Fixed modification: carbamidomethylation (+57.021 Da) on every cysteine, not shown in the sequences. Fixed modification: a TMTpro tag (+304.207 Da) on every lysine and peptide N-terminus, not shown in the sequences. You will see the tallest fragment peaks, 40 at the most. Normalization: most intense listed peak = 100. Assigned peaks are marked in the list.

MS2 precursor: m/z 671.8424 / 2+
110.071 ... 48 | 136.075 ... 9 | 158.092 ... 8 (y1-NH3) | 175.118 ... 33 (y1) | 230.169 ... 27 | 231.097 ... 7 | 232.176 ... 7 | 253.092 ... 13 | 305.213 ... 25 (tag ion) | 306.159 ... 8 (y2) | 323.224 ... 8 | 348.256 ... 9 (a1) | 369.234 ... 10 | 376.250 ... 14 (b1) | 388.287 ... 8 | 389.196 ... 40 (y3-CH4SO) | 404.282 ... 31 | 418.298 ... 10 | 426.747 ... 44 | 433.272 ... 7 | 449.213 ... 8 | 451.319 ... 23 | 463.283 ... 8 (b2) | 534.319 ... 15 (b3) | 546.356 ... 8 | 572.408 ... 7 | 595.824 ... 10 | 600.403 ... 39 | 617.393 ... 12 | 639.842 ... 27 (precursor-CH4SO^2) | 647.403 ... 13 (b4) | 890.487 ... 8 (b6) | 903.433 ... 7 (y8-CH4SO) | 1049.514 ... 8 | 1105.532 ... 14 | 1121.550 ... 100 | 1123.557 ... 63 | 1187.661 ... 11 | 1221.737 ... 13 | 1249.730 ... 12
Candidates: {"ASALQDM[+15.9949]MR": "85%", "ASALQDMM[+15.9949]R": "5%"}
The fragments leave the site open.
Mods: oxidation on M7
Molecular formula: C48[13C]7H96N14[15N]2O18S2
Calculated monoisotopic mass: 1341.6705 Da
Matched intensity: 28%
Bonds covered: 7 of 8
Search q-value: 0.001
Species: Mus musculus

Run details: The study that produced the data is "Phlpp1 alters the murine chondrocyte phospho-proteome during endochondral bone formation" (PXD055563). The sample analysed here came from Mus musculus. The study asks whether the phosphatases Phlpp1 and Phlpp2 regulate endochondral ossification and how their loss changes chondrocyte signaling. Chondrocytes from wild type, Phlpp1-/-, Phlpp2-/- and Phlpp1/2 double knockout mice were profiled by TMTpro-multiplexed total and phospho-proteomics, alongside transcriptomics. Conditions of this sample: material: chondrocytes; extract: total protein (unenriched); fraction: 11. Proteins were digested with trypsin. Source instrument: Orbitrap Fusion Lumos.